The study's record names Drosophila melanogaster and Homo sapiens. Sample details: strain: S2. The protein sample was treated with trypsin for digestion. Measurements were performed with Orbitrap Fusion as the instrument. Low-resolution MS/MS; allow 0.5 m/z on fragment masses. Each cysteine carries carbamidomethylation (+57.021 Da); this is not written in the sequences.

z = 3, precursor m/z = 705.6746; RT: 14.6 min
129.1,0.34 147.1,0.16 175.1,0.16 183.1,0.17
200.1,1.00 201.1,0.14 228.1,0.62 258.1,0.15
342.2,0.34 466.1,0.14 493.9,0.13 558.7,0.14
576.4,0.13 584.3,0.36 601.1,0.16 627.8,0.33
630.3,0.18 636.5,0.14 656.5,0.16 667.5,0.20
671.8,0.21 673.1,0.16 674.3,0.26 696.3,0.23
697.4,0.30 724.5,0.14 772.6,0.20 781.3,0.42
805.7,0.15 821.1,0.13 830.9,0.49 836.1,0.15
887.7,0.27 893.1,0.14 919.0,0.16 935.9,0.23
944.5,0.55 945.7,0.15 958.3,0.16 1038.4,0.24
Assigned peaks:
147.1  y1 +K
958.3  y9
667.5  y13^2
724.5  y14^2 +N
781.3  y15^2 +N
830.9  y16^2 +V
887.7  y17^2 +L
944.5  y18^2 +N
630.3  y18^3
228.1  b2 +NI
342.2  b3 +N
129.1  y1-H2O
772.6  y15-H2O^2
696.3  b13-H2O^2
200.1  a2
Top hit: NINLVNNSSNSHDSSLANSK
Certainty: fairly high, 90%
Precursor mass error: +1.5 ppm | Taxon: Drosophila melanogaster | Observed mass: 2114.002 Da | Order taken from the database: N1-I2, S8-S11, H12-S19